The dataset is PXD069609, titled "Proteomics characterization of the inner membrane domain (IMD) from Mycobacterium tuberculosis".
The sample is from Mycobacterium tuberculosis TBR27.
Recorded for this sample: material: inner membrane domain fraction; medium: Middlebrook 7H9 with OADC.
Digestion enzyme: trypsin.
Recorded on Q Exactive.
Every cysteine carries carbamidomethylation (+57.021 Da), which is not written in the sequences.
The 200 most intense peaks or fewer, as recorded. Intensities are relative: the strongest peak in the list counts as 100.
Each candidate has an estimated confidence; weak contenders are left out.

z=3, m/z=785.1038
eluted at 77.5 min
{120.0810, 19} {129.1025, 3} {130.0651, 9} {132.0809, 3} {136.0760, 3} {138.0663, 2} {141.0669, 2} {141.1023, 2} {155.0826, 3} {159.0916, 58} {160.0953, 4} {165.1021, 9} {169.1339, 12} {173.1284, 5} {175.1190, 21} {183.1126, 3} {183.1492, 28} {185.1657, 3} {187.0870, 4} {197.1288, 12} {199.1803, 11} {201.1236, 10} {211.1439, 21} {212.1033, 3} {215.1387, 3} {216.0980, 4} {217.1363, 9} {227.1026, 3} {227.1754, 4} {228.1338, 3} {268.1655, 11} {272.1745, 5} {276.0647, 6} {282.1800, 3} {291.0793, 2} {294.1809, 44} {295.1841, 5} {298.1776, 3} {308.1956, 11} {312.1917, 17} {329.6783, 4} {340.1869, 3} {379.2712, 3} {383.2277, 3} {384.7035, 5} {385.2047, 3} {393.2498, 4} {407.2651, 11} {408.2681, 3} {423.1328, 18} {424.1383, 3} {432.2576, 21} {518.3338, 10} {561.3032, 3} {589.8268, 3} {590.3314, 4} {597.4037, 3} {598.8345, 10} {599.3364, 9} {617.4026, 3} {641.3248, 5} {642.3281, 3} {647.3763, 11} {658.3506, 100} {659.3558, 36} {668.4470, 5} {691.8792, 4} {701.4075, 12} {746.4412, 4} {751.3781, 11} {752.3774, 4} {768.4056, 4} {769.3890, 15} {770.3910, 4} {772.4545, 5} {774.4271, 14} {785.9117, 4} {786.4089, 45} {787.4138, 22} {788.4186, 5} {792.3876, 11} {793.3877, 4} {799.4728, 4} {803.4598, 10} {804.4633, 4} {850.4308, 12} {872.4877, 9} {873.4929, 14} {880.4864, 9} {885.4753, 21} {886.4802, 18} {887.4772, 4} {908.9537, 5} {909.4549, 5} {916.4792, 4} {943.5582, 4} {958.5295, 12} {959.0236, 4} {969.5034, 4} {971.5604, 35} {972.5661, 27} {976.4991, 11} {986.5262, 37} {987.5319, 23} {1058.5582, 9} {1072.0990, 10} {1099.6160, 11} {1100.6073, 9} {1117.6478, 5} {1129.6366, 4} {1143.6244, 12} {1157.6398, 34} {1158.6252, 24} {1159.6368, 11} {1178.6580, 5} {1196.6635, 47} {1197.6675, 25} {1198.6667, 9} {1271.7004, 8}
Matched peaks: y6 at 658.35; imm W at 159.09; y11 at 1196.66; b3 at 294.18; y9 at 986.53; y6 M+1 at 659.36; b10 at 971.56; b11 at 1157.64; PL-CO internal at 183.15; b10 M+1 at 972.57; y11 M+1 at 1197.67; b11 M+1 at 1158.63; y9 M+1 at 987.53; y1 at 175.12; PL internal at 211.14; y4 at 432.26; y8 at 885.48; y8 M+1 at 886.48; PLT internal at 312.19; y7-NH3 at 769.39; a2 at 169.13; b2 at 197.13; PPLPIE internal at 647.38; b11 M+2 at 1159.64; y10 at 1099.62; PPL internal at 308.20; b4 at 407.27; PPLPI internal at 518.33; b8 at 803.46; TV internal at 201.12; y11^2+ at 598.83; y10 M+1 at 1100.61; y11 M+2 at 1198.67; y11^2+ M+1 at 599.34; TV-CO internal at 173.13; y6-NH3 at 641.32; y11-H2O at 1178.66; b3 M+1 at 295.18; y7-H2O^2+ at 384.70; y11-NH3^2+ at 590.33; imm W M+1 at 160.10; y9-NH3 at 969.50; y6^2+ at 329.68; a10 at 943.56; y7-NH3 M+1 at 770.39; y17-H2O^2+ at 916.48; a11 at 1129.64; y7-H2O at 768.41; b8 M+1 at 804.46; y8 M+2 at 887.48; b7 at 746.44; y12^2+ at 691.88; y5 at 561.30; y11-H2O^2+ at 589.83; VQ internal at 228.13; b6 at 617.40; y6-NH3 M+1 at 642.33; b4 M+1 at 408.27; a4 at 379.27; TV-H2O internal at 183.11; PE internal at 227.10; y7-H2O^2+ M+1 at 385.20; PIE internal at 340.19; LT internal at 215.14; GP internal at 155.08
Best candidate: VPPLPIEGPAWPLTVQPETGVR
P(correct): 99%
Mods: none | Molecular formula: C110H173N27O30 | Precursor mass error: +2.3 ppm | Matched intensity: 69% | Cleavages seen: 15 of 21 | Species: Mycobacterium tuberculosis | Order not shown by the fragments: V1-P2, P5-I6, P9-A10, V15-Q16, T19-V21